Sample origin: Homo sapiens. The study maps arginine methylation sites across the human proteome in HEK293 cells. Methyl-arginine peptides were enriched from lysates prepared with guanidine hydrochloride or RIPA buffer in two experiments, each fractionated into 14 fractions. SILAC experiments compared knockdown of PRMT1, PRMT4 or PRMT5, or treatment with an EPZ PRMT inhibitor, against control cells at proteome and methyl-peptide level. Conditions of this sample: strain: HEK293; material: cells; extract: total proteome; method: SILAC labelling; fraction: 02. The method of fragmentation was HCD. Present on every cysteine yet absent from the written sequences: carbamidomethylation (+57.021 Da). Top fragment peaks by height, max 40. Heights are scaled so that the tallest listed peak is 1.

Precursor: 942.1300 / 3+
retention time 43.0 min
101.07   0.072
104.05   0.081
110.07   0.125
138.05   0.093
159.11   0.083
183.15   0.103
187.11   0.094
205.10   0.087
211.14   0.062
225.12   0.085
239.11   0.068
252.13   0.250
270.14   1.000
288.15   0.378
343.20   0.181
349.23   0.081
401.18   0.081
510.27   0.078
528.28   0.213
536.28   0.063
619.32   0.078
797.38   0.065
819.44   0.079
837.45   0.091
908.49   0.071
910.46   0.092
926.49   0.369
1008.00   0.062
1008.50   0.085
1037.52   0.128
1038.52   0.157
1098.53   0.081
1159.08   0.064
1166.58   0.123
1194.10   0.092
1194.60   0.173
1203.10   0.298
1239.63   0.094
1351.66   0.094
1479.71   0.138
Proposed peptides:
1) VSTMPLSTSSHSLQQ[+0.9840]GQQPTSLHTTVA - 0.30
2) VSTMPLSTSSHSLQQGQQPTSLHTTVA at M+1 - 0.15
3) VSTMPLSTSSHSLQ[+0.9840]QGQQPTSLHTTVA - 0.10
Measured neutral mass: 2823.368 Da
What each peak is under the best match:
  528.28 y5
  926.49 y9
  1239.63 y12
  1098.53 y21^2+
  187.11 b2
  288.15 b3
  510.27 y5-H2O
  908.49 y9-H2O
  1037.52 y10-NH3
  1479.71 y14-NH3
  1194.60 y23-H2O^2+
  270.14 b3-H2O
  401.18 b4-H2O
  159.11 a2
  183.15 int. PL-CO
  211.14 int. PL
  239.11 int. HT
  536.28 int. PTSLH
  101.07 imm. Q
  104.05 imm. M
  110.07 imm. H
  1038.52 y10-NH3 iso1